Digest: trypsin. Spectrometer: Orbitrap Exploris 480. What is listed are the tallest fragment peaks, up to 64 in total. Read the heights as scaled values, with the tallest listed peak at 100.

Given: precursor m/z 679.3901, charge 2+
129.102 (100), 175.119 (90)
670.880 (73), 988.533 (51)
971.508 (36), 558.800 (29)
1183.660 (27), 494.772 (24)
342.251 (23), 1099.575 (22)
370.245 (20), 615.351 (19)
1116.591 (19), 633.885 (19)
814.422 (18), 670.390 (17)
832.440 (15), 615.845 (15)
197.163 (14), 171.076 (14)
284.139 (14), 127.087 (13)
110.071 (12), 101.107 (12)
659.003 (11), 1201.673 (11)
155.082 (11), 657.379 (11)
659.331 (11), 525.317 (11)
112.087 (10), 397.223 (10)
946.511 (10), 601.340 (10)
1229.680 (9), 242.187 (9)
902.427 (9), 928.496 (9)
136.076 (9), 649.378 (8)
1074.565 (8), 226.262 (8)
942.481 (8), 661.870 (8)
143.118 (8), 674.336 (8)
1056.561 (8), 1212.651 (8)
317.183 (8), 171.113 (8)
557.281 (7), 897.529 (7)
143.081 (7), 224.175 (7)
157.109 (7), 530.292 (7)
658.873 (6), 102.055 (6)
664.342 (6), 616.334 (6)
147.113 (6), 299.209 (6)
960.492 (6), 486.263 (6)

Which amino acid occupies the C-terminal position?
R = arginine.

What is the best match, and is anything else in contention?
KLGAPSITC[Carbamidomethyl]VRR (99%)

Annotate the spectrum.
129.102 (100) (?), 175.119 (90) (y1)
670.880 (73) (prec-NH3^2), 988.533 (51) (y8)
971.508 (36) (y8-NH3), 558.800 (29) (y10^2)
1183.660 (27) (b11), 494.772 (24) (y8^2)
342.251 (23) (a4), 1099.575 (22) (y10-NH3)
370.245 (20) (b4), 615.351 (19) (y11^2)
1116.591 (19) (y10), 633.885 (19) (?)
814.422 (18) (?), 670.390 (17) (prec-H2O^2)
832.440 (15) (?), 615.845 (15) (?)
197.163 (14) (?), 171.076 (14) (?)
284.139 (14) (?), 127.087 (13) (?)
110.071 (12) (?), 101.107 (12) (a1)
659.003 (11) (?), 1201.673 (11) (?)
155.082 (11) (?), 657.379 (11) (?)
659.331 (11) (?), 525.317 (11) (?)
112.087 (10) (immonium R-NH3), 397.223 (10) (?)
946.511 (10) (?), 601.340 (10) (?)
1229.680 (9) (y11), 242.187 (9) (b2)
902.427 (9) (?), 928.496 (9) (b9)
136.076 (9) (?), 649.378 (8) (?)
1074.565 (8) (?), 226.262 (8) (?)
942.481 (8) (?), 661.870 (8) (?)
143.118 (8) (internal LG-CO), 674.336 (8) (y5-NH3)
1056.561 (8) (?), 1212.651 (8) (y11-NH3)
317.183 (8) (?), 171.113 (8) (internal LG)
557.281 (7) (?), 897.529 (7) (?)
143.081 (7) (?), 224.175 (7) (b2-H2O)
157.109 (7) (y1-H2O), 530.292 (7) (y9^2)
658.873 (6) (?), 102.055 (6) (?)
664.342 (6) (?), 616.334 (6) (?)
147.113 (6) (?), 299.209 (6) (b3)
960.492 (6) (?), 486.263 (6) (y8-NH3^2)

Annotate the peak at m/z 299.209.
m/z 299.209 is due to b3, that is, the first 3 residues (KLG), charge 1+.

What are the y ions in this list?
y1, y8, y9, y10 and y11.